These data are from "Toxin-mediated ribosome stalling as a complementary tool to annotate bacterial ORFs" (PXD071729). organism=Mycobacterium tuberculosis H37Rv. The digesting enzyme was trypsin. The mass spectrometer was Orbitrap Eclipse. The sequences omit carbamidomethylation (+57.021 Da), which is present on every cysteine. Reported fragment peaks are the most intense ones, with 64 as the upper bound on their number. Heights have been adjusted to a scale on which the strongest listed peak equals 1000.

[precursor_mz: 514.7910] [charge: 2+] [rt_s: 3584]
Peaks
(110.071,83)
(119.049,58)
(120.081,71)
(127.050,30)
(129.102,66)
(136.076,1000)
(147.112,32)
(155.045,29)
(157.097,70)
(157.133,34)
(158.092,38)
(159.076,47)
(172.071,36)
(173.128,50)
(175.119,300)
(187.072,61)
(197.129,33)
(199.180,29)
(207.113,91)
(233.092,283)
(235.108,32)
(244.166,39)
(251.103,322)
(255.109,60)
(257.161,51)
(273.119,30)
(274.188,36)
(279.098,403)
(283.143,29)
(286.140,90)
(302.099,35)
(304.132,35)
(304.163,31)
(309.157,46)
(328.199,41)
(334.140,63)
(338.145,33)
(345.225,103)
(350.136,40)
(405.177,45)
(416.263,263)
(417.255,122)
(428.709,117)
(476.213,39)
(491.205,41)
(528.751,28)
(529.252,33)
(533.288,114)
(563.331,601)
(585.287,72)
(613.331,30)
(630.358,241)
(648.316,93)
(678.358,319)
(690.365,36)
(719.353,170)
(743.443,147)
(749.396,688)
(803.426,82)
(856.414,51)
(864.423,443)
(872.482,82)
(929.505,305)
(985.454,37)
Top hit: VGEINVIER, 0.99
Molecular formula: C44H77N13O15 | Calculated mass: 1027.5662 Da | Precursor error: +1.2 ppm | Intensity explained: 17% | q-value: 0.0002 | Residues whose order the peaks leave open: N5-I7
Annotation: 129.102 [a(2)], 157.097 [b(2)], 158.092 [y(1)-NH3], 175.119 [y(1)], 286.140 [b(3)], 304.163 [y(2)], 613.331 [y(5)-NH3], 630.358 [y(5)], 743.443 [y(6)], 872.482 [y(7)], 929.505 [y(8)]
Probable second peptide in the scan: YDADFAAVR, 2+, precursor 514.25. Ions: 274.188 [y(2)], 279.098 [b(2)], 345.225 [y(3)], 350.136 [b(3)], 416.263 [y(4)], 563.331 [y(5)], 678.358 [y(6)], 749.396 [y(7)], 864.423 [y(8)]